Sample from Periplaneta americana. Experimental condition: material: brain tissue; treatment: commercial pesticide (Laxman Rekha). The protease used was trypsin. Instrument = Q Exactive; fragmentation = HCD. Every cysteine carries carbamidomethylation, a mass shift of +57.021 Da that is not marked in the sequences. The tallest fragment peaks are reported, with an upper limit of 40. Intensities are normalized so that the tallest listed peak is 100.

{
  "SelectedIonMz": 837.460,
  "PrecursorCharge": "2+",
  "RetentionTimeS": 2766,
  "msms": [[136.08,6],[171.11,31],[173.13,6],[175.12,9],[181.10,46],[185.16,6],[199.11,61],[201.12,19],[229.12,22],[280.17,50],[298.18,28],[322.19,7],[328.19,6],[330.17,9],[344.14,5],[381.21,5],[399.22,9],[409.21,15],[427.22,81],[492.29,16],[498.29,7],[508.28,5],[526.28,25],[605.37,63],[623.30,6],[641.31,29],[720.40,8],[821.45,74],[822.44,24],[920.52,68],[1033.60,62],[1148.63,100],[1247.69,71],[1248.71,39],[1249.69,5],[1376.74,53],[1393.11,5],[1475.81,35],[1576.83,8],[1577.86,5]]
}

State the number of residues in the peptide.
15 residues.

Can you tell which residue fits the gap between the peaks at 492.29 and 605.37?
For a gap of 113.08, the match is leucine or isoleucine (L/I), with residue mass 113.08.

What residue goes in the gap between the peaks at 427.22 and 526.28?
The gap amounts to 99.06; the matching residue is valine (V) at residue mass 99.07.

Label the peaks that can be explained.
y10+ = 1148.63 | b4+ = 427.22 | y7+ = 821.45 | y11+ = 1247.69 | y8+ = 920.52 | y5+ = 605.37 | y9+ = 1033.60 | b2+ = 199.11 | y12+ = 1376.74 | b3-H2O+ = 280.17 | b2-H2O+ = 181.10 | y13+ = 1475.81 | a2+ = 171.11 | b6+ = 641.31 | b3+ = 298.18 | b5+ = 526.28 | internal VE = 229.12 | internal TV = 201.12 | y4+ = 492.29 | b4-H2O+ = 409.21 | a4+ = 399.22 | internal TVE = 330.17 | y1+ = 175.12 | y6+ = 720.40 | a5+ = 498.29 | y2+ = 322.19 | internal TV-CO = 173.13 | b6-H2O+ = 623.30 | internal VEV = 328.19 | b5-H2O+ = 508.28 | internal EVD = 344.14

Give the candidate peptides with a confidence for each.
  PTVEVDLVTDLGLFR - 99%

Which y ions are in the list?
y1, y2, y4, y5, y6, y7, y8, y9, y10, y11, y12 and y13.

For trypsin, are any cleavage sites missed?
No.